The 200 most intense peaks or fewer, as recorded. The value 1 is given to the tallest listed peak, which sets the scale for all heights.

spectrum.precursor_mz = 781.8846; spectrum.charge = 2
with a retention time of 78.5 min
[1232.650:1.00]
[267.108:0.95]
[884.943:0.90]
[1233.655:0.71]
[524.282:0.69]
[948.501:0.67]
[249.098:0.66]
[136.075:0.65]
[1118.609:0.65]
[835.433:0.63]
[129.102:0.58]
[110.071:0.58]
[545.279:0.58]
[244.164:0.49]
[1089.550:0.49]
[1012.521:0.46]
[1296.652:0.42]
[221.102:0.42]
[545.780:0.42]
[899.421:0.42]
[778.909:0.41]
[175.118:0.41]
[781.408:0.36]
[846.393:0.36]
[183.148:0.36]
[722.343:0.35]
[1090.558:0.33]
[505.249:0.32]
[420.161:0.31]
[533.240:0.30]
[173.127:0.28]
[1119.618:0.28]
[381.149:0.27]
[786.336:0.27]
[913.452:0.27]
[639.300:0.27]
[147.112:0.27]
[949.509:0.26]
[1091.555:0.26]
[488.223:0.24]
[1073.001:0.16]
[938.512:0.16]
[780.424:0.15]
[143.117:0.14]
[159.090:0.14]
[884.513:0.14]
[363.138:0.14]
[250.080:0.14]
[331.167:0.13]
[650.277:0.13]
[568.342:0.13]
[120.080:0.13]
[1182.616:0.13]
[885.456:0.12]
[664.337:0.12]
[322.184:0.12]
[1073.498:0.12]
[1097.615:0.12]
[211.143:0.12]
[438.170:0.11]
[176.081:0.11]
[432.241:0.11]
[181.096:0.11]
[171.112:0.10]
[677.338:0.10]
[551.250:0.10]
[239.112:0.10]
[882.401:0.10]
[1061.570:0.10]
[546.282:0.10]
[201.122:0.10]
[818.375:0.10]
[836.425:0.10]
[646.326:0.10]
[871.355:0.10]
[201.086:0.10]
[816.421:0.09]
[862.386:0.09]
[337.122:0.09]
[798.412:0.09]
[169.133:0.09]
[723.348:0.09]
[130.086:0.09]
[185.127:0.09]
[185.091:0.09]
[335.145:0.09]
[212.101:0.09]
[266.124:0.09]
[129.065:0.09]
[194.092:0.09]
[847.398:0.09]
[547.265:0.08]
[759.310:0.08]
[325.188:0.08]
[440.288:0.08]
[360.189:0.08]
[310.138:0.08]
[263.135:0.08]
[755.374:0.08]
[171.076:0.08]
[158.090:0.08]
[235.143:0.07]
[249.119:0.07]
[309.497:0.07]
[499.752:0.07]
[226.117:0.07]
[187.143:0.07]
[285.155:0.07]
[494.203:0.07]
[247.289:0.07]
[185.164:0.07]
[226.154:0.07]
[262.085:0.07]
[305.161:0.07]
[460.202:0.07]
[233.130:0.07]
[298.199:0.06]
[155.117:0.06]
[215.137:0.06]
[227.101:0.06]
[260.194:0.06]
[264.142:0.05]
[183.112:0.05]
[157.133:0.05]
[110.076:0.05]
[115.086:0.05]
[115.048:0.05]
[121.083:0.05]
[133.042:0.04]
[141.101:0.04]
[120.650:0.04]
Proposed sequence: EHNGLLLM(+15.99)DTTFR
Match probability: 0.99
Formula: C67H107N19O22S; Monoisotopic mass: 1561.7559 Da; Bonds covered: 10 of 12; Taxon: Mytilus edulis; Precursor neutral mass: 1561.755 Da
Marked peaks:
  110.071 H immonium
  120.080 F immonium
  158.090 y1-NH3
  175.118 y1
  239.112 a2
  249.098 b2-H2O
  267.108 b2
  285.155 internal NGL
  305.161 y2-NH3
  322.184 y2
  363.138 b3-H2O
  381.149 b3
  420.161 b4-H2O
  438.170 b4
  524.282 y4
  533.240 b5-H2O
  551.250 b5
  639.300 y5
  646.326 b6-H2O
  664.337 b6
  722.343 y6-CH4SO
  723.348 y6-CH4SO isotope
  786.336 y6
  882.401 y7-NH3
  899.421 y7
  1012.521 y8
  1118.609 y10-CH4SO
  1119.618 y10-CH4SO isotope
  1182.616 y10
  1232.650 y11-CH4SO
  1233.655 y11-CH4SO isotope
  1296.652 y11

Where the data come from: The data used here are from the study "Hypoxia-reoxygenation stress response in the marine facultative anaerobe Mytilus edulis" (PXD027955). Sample organism: Mytilus edulis. Conditions of this sample: material: digestive gland mitochondria; extract: phosphoprotein enrichment; treatment: normoxic control. Peptides were produced with trypsin as the protease. Acquisition was done on Q Exactive.